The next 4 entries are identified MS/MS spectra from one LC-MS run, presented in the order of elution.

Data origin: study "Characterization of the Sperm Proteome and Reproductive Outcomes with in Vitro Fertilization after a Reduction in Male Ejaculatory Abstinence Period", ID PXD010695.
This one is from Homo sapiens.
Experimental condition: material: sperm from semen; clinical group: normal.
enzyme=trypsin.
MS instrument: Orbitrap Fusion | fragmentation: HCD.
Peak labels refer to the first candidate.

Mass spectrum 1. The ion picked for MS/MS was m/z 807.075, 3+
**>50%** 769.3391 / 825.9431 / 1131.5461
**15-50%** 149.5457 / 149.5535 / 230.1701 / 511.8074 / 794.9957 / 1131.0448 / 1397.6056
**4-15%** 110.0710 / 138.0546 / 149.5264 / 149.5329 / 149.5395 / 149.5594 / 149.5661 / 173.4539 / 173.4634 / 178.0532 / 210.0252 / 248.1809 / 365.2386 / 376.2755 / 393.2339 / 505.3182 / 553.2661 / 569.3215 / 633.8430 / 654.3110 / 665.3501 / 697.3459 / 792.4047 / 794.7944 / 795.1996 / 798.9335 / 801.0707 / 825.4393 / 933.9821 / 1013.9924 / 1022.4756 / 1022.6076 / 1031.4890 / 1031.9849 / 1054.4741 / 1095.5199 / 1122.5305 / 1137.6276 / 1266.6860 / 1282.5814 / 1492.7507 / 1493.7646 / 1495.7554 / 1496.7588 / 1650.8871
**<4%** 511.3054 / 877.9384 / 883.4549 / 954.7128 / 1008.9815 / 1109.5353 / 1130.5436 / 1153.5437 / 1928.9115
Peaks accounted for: y10++ (825.94), b4 (769.34), intact tag (230.17), y4++ (511.81), b10 (1397.61), y1 (376.28), parent-H2O+++ (801.07), y13++ (1013.99), b1 (393.23), y5++ (569.32), b13++ (1022.48), b2 (553.27), y3 (665.35), a1 (365.24), y12++ (933.98), y4 (1022.61), y5 (1137.63), b3 (654.31), y2 (505.32), b9 (1282.58), y6 (1266.69), y6++ (633.84), y10 (1650.89), b7 (1054.47), y11++ (883.45), b8 (1153.54), b11++ (877.94)
Top candidate: (+229.16)-YC(+57.02)TDPSTVEDK(+229.16)C(+57.02)EK(+229.16) (very high)
Chemical formula: C94[13C]12H170N21[15N]3O35S2
Monoisotopic mass: 2418.2015 Da
Backbone bonds with an ion: 11 of 13
Protein: Isoform Alpha of Pancreatic secretory granule membrane major glycoprotein GP2 (GP2, P55259-3)
Neutral mass: 2418.203 Da

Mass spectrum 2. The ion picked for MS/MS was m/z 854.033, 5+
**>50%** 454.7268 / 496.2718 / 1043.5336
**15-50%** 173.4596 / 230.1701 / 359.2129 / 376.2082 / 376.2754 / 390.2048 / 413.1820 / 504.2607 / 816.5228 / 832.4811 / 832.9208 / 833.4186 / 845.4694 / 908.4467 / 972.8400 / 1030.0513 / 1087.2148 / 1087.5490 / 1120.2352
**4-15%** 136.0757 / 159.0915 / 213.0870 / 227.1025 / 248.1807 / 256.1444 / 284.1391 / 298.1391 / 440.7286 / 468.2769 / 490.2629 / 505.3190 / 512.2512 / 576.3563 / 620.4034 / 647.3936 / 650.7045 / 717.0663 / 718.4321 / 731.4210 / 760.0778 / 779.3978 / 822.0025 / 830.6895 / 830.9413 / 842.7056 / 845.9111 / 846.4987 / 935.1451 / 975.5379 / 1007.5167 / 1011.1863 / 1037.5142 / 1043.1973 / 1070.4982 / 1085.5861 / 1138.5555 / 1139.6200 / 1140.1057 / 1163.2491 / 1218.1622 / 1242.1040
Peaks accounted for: y22+++ (1043.53), b5++ (454.73), b2 (496.27), y23+++ isotope (1087.55), b6++ (504.26), y20+++ (972.84), y14++ (1030.05), b4++ (390.20), intact tag (230.17), y1 (376.28), b5 (908.45), y23+++ (1087.21), y24+++ (1120.24), b1 (359.21), int. PWE (413.18), a2 (468.28), y25+++ (1163.25), y3 (576.36), b6 (1007.52), y4 (647.39), int. PW (284.14), int. PWEV (512.25), imm(Y) (136.08), int. PE (227.10), y9++ (731.42), b7 (1138.56), int. PW-CO (256.14), y21+++ (1011.19), int. PD (213.09), y19+++ (935.15), y5 (718.43), y7 (975.54), b4 (779.40), y2 (505.32), imm(W) (159.09)
Top candidate: (+229.16)-EHPWEVMPDLYFYRDPEEIEK(+229.16)EEQAAAEK(+229.16) (very high)
Chemical formula: C185[13C]12H292N41[15N]3O59S
Monoisotopic mass: 4265.1236 Da
Backbone bonds with an ion: 17 of 28
Neutral mass: 4265.129 Da

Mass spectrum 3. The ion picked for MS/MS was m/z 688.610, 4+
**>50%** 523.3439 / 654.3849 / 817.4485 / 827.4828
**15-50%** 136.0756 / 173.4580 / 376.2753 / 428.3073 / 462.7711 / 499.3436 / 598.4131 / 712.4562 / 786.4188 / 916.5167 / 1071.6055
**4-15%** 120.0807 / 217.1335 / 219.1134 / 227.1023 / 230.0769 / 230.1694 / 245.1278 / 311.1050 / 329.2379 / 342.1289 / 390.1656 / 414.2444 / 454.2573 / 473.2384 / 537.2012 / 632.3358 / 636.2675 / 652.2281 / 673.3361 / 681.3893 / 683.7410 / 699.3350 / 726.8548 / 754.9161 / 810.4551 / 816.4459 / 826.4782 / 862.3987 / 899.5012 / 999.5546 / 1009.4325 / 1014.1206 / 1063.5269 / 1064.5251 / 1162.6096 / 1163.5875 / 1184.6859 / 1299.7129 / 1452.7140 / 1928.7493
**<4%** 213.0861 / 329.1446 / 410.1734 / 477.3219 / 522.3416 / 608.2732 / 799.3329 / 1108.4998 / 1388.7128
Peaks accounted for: b6 (827.48), y2 (523.34), y4 (817.45), y3 (654.38), y1 (376.28), b3 (499.34), b4 (598.41), imm(Y) (136.08), y5 (916.52), b5 (712.46), b8 (1071.61), b2 (428.31), b10 (1299.71), int. PE (227.10), int. DPFI (473.24), int. PEYM(+15.99) (537.20), b1 (329.24), int. PEY (390.17), int. PF-CO (217.13), int. PF (245.13), int. DPE (342.13), imm(F) (120.08), intact tag (230.17), int. ND (230.08), int. PEYM(+15.99)V (636.27), y9++ (726.85), y7-CH4SO (1162.61), y6-CH4SO (999.55), b6-NH3 (810.46), b9 (1184.69), int. PFIDPE (699.34), int. YM(+15.99) (311.11), y9 (1452.71), y9-CH4SO (1388.71), int. YM(+15.99)V (410.17), int. DP (213.09), int. PEYM(+15.99)VY (799.33), int. VND (329.14)
Top candidate: (+229.16)-VVAVNDPFIDPEYM(+15.99)VYMFK(+229.16) (very high)
Chemical formula: C124[13C]8H197N23[15N]2O34S2
Monoisotopic mass: 2750.4105 Da
Backbone bonds with an ion: 14 of 18
Protein: Glyceraldehyde-3-phosphate dehydrogenase, testis-specific (GAPDHS, O14556)
Neutral mass: 2750.411 Da

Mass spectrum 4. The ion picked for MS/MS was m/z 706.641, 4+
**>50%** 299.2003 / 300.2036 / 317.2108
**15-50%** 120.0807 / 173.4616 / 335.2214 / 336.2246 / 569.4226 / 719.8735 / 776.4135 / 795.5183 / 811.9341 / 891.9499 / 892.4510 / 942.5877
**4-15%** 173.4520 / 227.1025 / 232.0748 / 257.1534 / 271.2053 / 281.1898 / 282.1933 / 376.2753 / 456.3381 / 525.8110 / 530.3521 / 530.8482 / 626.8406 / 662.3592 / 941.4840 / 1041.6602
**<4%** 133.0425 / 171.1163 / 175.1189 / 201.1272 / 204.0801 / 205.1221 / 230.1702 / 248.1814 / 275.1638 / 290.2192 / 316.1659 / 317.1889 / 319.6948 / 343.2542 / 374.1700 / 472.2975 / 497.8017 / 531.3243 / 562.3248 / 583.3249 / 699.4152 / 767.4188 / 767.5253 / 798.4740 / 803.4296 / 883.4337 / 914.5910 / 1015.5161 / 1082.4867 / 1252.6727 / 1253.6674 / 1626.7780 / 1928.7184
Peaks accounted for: b5 (795.52), b3 (569.42), y13++ isotope (892.45), imm(F) (120.08), y10++ (719.87), b6 (942.59), y13++ (891.95), y11++ (776.41), y12++ (811.93), y9++ (662.36), y6++ (525.81), b2 (456.34), b7 (1041.66), y8++ (626.84), y14++ (941.48), imm(C(cam)) (133.04), b1 (343.25), a6 (914.59), intact tag (230.17), y13-NH3++ (883.43), y1 (175.12), a5 (767.53), y8 isotope (1253.67), y7++ (583.32), y8 (1252.67), int. PEF (374.17)
Top candidate: (+229.16)-LIIPEFVC(+57.02)ALDASDEFLK(+229.16)ER (very high)
Chemical formula: C123[13C]8H209N27[15N]2O37S
Monoisotopic mass: 2822.5294 Da
Backbone bonds with an ion: 14 of 19
Protein: Adenylate kinase 7 (AK7, Q96M32)
Neutral mass: 2822.535 Da